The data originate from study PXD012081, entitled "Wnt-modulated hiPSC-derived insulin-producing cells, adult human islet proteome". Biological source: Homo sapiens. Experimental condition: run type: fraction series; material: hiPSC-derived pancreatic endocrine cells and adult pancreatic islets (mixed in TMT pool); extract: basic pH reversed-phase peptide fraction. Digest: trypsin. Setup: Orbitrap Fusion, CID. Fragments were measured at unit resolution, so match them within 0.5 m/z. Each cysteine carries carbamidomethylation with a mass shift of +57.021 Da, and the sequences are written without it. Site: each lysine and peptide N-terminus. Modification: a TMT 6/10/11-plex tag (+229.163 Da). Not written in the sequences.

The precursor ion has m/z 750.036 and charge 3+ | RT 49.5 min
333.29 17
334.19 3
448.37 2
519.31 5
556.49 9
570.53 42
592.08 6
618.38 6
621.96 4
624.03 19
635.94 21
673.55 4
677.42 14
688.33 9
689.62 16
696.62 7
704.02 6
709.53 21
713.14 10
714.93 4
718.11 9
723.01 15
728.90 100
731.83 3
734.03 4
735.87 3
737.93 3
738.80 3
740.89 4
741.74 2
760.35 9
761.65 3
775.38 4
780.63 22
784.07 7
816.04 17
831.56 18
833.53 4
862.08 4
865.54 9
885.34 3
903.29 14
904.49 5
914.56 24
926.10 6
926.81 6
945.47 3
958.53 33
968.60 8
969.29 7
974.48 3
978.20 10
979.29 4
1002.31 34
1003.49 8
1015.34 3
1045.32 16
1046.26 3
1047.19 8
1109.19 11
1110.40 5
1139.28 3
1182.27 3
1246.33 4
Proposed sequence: ELSESQVHMM[Oxidation]AAAVADGTR - 0.95
Mods: oxidation on M10
Chemical formula: C89[13C]4H155N26[15N]O33S2
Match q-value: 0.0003
Species: Homo sapiens
Stretches of unproven order: L2-E4, G17-R19
Identified fragments:
333.29	y3+ +GTR
448.37	y4+ +D
519.31	y5+ +A
618.38	y6+ +V
760.35	y8+ +AA
831.56	y9+ +A
624.03	y12++ +HMM[Oxidation]
673.55	y13++ +V
945.47	y18++
688.33	b4+
775.38	b5+ +S
903.29	b6+ +Q
1002.31	b7+ +V
570.53	b8++ +H
635.94	b9++ +M
709.53	b10++ +M[Oxidation]
816.04	b13++ +AAA
865.54	b14++ +V
958.53	b16++ +AD
885.34	b6-H2O+
780.63	b12++ or y15++
978.20	b17-H2O++ or y10+
904.49	b6+ isotope
1003.49	b7+ isotope